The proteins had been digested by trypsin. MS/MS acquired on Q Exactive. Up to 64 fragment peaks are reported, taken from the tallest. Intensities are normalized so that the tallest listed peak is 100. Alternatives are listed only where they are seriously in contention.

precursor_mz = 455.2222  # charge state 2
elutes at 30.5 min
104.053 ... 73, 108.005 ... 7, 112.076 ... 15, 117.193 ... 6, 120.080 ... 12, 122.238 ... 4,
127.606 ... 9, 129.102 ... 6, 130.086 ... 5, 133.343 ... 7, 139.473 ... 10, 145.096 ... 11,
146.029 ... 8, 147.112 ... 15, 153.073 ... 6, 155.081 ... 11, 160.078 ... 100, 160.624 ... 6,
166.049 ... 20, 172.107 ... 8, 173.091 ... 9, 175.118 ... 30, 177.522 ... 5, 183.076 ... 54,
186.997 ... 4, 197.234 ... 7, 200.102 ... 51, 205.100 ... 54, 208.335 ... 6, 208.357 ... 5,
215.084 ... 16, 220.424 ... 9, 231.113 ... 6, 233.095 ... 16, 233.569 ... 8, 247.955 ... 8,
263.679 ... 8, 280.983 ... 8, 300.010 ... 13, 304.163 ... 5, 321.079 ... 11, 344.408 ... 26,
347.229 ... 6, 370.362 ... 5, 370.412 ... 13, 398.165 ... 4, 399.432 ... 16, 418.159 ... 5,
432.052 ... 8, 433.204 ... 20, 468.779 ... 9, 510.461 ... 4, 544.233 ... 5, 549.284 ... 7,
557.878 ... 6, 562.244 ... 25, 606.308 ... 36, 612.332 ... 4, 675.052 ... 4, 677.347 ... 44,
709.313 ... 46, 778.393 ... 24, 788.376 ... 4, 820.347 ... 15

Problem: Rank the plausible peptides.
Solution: MTAGSDSLK (99%)

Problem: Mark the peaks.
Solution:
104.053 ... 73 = immonium M, 108.005 ... 7 = none, 112.076 ... 15 = none, 117.193 ... 6 = none, 120.080 ... 12 = none, 122.238 ... 4 = none,
127.606 ... 9 = none, 129.102 ... 6 = y1-H2O, 130.086 ... 5 = y1-NH3, 133.343 ... 7 = none, 139.473 ... 10 = none, 145.096 ... 11 = none,
146.029 ... 8 = none, 147.112 ... 15 = y1, 153.073 ... 6 = none, 155.081 ... 11 = none, 160.078 ... 100 = none, 160.624 ... 6 = none,
166.049 ... 20 = none, 172.107 ... 8 = none, 173.091 ... 9 = none, 175.118 ... 30 = none, 177.522 ... 5 = none, 183.076 ... 54 = none,
186.997 ... 4 = none, 197.234 ... 7 = none, 200.102 ... 51 = none, 205.100 ... 54 = a2, 208.335 ... 6 = none, 208.357 ... 5 = none,
215.084 ... 16 = b2-H2O, 220.424 ... 9 = none, 231.113 ... 6 = none, 233.095 ... 16 = b2, 233.569 ... 8 = none, 247.955 ... 8 = none,
263.679 ... 8 = none, 280.983 ... 8 = none, 300.010 ... 13 = none, 304.163 ... 5 = none, 321.079 ... 11 = none, 344.408 ... 26 = none,
347.229 ... 6 = y3, 370.362 ... 5 = none, 370.412 ... 13 = none, 398.165 ... 4 = none, 399.432 ... 16 = none, 418.159 ... 5 = none,
432.052 ... 8 = none, 433.204 ... 20 = none, 468.779 ... 9 = none, 510.461 ... 4 = none, 544.233 ... 5 = none, 549.284 ... 7 = y5,
557.878 ... 6 = none, 562.244 ... 25 = none, 606.308 ... 36 = y6, 612.332 ... 4 = none, 675.052 ... 4 = none, 677.347 ... 44 = y7,
709.313 ... 46 = none, 778.393 ... 24 = y8, 788.376 ... 4 = none, 820.347 ... 15 = none

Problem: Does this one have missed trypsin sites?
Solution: None.

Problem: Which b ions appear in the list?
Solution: b2.